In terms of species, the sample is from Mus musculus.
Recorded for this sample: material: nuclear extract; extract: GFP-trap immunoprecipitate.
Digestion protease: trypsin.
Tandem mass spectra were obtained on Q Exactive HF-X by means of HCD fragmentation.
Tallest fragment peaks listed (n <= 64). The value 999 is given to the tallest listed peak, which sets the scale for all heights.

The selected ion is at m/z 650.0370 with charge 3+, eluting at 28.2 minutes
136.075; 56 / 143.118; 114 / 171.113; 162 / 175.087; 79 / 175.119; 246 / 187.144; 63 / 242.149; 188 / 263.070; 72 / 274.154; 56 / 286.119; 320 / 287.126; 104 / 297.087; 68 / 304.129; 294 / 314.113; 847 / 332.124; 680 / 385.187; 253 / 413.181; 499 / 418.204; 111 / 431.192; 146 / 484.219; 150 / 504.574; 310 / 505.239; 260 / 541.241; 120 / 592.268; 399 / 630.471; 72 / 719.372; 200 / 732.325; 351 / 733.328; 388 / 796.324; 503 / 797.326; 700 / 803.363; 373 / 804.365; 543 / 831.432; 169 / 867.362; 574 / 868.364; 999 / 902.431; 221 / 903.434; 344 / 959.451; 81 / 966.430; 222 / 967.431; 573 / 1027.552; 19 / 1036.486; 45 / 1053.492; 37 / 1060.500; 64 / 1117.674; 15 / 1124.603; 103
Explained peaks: 175.119 (y1 +R), 831.432 (y8), 1027.552 (y10 +PV), 1124.603 (y11 +P), 171.113 (b2 +AV), 242.149 (b3 +A), 1117.674 (b12), 143.118 (a2)
Putative IDs:
- AVAAPTKGKPPVPNSTVSAR, 90%
Chemical formula: C85H146N26O26
Calculated mass: 1947.0902 Da
Precursor mass error: -0.5 ppm
Intensity explained: 8%
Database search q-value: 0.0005
Protein match: Treacle protein (Tcof1, O08784)
Location: 708-727
Precursor neutral mass: 1947.089 Da